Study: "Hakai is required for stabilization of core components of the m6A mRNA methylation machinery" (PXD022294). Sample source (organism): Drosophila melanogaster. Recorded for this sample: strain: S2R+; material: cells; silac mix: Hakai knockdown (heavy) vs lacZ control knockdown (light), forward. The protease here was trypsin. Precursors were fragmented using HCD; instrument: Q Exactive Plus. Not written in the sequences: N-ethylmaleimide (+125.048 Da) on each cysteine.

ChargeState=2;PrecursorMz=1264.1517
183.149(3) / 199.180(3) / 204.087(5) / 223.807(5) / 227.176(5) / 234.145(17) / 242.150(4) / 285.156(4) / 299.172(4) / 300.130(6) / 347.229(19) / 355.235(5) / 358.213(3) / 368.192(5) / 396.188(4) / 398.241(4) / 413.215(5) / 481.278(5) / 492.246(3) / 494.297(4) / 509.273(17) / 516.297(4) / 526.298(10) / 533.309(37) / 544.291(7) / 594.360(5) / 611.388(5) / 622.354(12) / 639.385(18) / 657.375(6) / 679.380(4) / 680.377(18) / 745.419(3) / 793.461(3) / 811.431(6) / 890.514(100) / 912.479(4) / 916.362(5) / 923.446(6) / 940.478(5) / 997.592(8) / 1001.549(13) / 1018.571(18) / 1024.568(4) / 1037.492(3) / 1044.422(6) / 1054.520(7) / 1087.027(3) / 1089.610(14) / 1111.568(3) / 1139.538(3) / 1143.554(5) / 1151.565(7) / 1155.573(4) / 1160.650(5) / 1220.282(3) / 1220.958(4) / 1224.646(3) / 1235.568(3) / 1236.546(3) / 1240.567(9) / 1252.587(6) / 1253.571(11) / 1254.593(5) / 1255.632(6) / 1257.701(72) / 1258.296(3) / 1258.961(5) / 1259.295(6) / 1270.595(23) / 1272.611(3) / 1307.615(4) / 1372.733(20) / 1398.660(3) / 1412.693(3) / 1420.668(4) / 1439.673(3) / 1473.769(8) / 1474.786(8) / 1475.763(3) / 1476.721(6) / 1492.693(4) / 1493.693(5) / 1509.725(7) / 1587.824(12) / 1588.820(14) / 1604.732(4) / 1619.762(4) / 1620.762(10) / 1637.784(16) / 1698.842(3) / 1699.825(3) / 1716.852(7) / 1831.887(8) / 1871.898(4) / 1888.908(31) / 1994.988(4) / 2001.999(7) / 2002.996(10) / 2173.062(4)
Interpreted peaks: 199.18: a2, 227.18: b2, 234.15: y2, 242.15: int. LQ, 285.16: int. GNL, 299.17: int. LQG, 300.13: int. QGN, 347.23: y3, 355.24: b3, 358.21: int. PLF, 368.19: int. PAAQ, 413.22: int. LQGN, 509.27: b5-NH3, 526.30: b5, 533.31: y4, 544.29: int. PLFW, 611.39: a6, 622.35: b6-NH3, 639.39: b6, 657.38: int. PLFWI, 679.38: b7-NH3, 680.38: y5, 793.46: y6, 811.43: b8, 890.51: y7, 912.48: a9, 923.45: b9-NH3, 940.48: b9, 1001.55: y8-NH3, 1018.57: y8, 1037.49: b10-NH3, 1054.52: b10, 1087.03: y20²⁺, 1089.61: y9, 1155.57: b11, 1160.65: y10, 1252.59: b12-H2O, 1253.57: b12-NH3, 1255.63: p-NH3²⁺, 1257.70: y11, 1270.60: b12, 1372.73: y12, 1420.67: b14-H2O, 1473.77: y13, 1492.69: b15-NH3, 1493.69: b15-NH3 iso1, 1509.73: b15, 1587.82: y14, 1588.82: y14 iso1, 1619.76: b16-H2O, 1620.76: b16-NH3, 1637.78: b16, 1698.84: y15-H2O, 1699.83: y15-NH3, 1716.85: y15, 1831.89: y16, 1871.90: y17-NH3, 1888.91: y17, 1994.99: b19, 2002.00: y18, 2003.00: y18 iso1, 2173.06: y20
Call: ILQGNLGDENTDPAAQPLFWISK 99%
Theoretical neutral mass: 2526.2755 Da
Precursor mass error: +5.3 ppm
Explained intensity: 81%
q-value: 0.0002
Protein's organism: Drosophila melanogaster
Measured neutral mass: 2526.289 Da
Residues the ladder does not order: G4-N5, S22-K23